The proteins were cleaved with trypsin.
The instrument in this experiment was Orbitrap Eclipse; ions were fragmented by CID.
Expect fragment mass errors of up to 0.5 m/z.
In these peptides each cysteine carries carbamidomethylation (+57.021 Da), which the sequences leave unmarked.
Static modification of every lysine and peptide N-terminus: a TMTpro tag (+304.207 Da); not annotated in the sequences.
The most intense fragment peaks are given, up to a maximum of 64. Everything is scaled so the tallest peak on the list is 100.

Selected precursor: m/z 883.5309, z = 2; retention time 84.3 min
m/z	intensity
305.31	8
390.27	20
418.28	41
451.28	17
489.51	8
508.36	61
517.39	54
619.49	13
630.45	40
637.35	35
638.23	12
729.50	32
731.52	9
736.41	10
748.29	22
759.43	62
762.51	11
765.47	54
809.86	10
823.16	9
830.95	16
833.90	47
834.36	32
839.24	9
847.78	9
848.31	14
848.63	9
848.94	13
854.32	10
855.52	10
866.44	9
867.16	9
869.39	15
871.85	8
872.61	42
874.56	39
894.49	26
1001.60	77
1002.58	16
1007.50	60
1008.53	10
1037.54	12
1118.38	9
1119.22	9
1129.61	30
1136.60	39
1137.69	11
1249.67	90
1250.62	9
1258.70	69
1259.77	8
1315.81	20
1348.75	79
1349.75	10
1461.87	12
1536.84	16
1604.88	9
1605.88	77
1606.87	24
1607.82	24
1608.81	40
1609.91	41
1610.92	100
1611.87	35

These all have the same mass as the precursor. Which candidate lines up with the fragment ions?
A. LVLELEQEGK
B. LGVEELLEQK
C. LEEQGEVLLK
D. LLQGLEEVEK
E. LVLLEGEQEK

The answer is A.

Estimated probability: 99%
Annotated peaks: 1249.67 is y8, 1348.75 is y9, 1001.60 is b6, 1258.70 is b8, 759.43 is b4, 508.36 is y2, 1007.50 is y6, 765.47 is y4, 517.39 is b2, 872.61 is b5, 418.28 is b1, 630.45 is b3, 874.56 is parent-H2O++, 1136.60 is y7, 637.35 is y3, 1129.61 is b7, 894.49 is y5, 1315.81 is b9, 390.27 is a1, 451.28 is y1, 1002.58 is b6 isotope, 638.23 is y3 isotope, 1137.69 is y7 isotope, 1008.53 is y6 isotope, 1349.75 is y9 isotope, 1250.62 is y8 isotope, 731.52 is a4, 489.51 is a2, 1259.77 is b8 isotope